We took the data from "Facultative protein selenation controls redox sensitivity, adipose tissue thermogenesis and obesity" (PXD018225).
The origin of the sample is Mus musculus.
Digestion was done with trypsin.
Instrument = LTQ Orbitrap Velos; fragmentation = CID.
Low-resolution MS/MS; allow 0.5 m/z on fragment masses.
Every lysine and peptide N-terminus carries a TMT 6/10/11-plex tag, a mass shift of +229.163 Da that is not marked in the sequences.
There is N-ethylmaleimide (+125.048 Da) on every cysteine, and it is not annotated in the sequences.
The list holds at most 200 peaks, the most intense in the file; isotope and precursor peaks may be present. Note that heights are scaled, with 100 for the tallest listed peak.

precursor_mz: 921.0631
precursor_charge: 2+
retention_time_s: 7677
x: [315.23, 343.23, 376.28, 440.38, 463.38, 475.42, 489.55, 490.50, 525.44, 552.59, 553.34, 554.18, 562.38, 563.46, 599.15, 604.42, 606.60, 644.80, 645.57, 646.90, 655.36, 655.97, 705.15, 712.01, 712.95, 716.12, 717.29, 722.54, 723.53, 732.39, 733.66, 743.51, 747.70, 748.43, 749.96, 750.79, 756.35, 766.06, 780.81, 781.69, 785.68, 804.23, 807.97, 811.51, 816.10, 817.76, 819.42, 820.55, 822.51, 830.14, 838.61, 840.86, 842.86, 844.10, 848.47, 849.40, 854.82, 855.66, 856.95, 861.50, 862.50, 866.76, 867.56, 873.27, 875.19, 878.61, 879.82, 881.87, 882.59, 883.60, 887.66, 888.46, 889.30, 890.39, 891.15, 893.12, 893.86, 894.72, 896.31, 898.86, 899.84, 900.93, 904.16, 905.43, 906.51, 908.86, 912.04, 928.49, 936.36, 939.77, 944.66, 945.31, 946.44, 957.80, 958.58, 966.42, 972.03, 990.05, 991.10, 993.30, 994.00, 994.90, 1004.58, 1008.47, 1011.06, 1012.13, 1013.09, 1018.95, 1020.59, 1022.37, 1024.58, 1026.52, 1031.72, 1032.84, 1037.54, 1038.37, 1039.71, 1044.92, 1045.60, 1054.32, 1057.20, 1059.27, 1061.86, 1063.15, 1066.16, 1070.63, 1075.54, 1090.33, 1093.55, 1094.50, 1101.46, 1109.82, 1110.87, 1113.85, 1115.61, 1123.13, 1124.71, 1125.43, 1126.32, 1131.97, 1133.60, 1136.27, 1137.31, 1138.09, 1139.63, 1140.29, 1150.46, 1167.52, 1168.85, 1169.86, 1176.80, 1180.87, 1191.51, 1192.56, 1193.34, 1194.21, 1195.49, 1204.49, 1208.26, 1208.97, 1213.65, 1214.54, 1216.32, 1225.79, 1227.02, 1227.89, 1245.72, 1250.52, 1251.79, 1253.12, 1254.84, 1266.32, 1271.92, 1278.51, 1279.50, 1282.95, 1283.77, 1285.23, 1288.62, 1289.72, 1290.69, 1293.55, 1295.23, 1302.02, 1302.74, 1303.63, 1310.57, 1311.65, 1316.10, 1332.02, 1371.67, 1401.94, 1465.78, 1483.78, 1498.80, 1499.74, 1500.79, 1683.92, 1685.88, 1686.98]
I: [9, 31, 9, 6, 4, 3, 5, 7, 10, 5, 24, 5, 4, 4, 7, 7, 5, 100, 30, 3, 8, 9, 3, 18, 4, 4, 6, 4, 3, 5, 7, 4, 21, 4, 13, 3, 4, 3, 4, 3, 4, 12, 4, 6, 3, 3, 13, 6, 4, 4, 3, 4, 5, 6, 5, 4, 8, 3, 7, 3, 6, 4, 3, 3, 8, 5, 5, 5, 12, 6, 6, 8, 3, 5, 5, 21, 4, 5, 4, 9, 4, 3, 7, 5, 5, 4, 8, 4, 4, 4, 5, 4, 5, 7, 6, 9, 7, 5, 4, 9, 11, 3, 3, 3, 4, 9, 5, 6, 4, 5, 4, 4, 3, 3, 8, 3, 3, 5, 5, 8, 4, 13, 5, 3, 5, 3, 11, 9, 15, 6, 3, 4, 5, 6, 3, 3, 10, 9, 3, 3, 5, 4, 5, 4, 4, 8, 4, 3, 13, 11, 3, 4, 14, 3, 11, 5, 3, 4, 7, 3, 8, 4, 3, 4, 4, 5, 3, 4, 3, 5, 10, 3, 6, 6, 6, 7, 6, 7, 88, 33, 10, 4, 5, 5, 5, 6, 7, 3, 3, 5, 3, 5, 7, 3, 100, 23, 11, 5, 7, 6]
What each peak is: 376.28 (y1 +K) | 562.38 (y2 +W) | 732.39 (y4 +GL) | 819.42 (y5 +S) | 966.42 (y6 +F) | 1037.54 (y7 +A) | 1191.51 (y9 +PG) | 1288.62 (y10 +P) | 644.80 (y10 2+) | 1498.80 (y12 +PL) | 749.96 (y12 2+) | 343.23 (b1 +L) | 553.34 (b3 +PL) | 1465.78 (b12) | 1004.58 (b8-H2O) | 315.23 (a1) | 525.44 (a3) | 554.18 (b3 M+1) | 820.55 (y5 M+1) | 1038.37 (y7 M+1) | 1192.56 (y9 M+1) | 1289.72 (y10 M+1) | 1499.74 (y12 M+1)
Leading candidate: LPLPPGAFSGLWK [99%]
Modified residues: only the fixed ones
Theoretical neutral mass: 1840.1017 Da
Precursor mass error: +5.4 ppm
Cleavages seen: 9 of 12
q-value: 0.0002
Protein match: Acyl-CoA synthetase short-chain family member 3, mitochondrial (Acss3, Q14DH7)
Protein's organism: Mus musculus
Observed mass: 1840.112 Da
Order not fixed by the main ion series: P2-L3, P5-G6, G10-L11